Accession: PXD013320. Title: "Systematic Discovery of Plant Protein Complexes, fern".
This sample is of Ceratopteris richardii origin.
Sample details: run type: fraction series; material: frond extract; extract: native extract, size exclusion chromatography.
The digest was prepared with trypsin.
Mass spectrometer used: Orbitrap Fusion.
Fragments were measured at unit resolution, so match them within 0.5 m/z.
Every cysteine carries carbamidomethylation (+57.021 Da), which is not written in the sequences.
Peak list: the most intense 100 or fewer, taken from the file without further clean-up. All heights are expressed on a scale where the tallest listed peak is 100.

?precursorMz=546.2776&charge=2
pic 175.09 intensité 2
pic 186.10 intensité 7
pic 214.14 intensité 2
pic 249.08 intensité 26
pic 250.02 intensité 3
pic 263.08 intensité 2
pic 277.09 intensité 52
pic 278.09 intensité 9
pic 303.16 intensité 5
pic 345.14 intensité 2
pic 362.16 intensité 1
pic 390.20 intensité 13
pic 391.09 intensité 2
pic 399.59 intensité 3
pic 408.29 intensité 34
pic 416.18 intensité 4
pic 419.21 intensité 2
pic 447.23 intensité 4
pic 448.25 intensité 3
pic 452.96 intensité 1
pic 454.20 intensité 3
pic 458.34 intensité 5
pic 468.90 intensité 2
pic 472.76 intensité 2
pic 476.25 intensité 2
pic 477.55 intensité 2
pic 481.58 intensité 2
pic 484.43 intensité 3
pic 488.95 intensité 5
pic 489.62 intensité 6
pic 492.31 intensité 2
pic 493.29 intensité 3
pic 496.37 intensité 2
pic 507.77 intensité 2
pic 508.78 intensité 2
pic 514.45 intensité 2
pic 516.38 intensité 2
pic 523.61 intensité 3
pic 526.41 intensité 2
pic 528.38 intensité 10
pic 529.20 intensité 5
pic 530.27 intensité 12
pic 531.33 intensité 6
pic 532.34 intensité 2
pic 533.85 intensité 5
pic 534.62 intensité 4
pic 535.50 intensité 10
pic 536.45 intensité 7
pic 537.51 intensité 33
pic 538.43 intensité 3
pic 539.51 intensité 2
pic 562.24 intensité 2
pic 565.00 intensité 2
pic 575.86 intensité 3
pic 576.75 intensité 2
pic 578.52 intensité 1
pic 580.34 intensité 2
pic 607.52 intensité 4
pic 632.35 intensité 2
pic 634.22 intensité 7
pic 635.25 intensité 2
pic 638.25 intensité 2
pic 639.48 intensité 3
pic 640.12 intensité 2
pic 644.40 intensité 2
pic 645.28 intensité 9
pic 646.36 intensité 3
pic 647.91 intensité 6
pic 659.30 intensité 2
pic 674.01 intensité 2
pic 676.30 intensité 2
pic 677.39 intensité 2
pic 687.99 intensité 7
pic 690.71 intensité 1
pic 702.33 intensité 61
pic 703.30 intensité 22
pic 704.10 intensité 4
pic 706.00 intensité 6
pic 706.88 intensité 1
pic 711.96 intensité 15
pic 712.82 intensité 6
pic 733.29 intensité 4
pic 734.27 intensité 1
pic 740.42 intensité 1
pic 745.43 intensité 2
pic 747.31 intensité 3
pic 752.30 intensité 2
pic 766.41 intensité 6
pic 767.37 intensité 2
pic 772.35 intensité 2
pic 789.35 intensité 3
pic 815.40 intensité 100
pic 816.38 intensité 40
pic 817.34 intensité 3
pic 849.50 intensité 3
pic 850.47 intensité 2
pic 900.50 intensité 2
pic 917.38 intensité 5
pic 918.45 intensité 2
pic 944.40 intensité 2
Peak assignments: y1 175.09, y2 303.16, y3 416.18, y4 530.27, y5 645.28, y6 702.33, y7 815.40, y7²⁺ 408.29, y8 944.40, b2 277.09, b3 390.20, b4 447.23, b5 562.24, b6 676.30, b7 789.35, b8 917.38, b6-NH3 659.30, a2 249.08, p-H2O²⁺ 537.51, b3 13C 391.09, y4 13C 531.33, y5 13C 646.36, y6 13C 703.30, y7 13C 816.38, b8 13C 918.45
Call: FEIGDNLQR, confident
Modified residues: none | Elemental formula: C47H74N14O16 | Monoisotopic mass: 1090.5407 Da | Error: -0.1 ppm | Share of listed intensity explained: 64% | Cleavages seen: 8 of 8 | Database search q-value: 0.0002 | Neutral mass: 1090.541 Da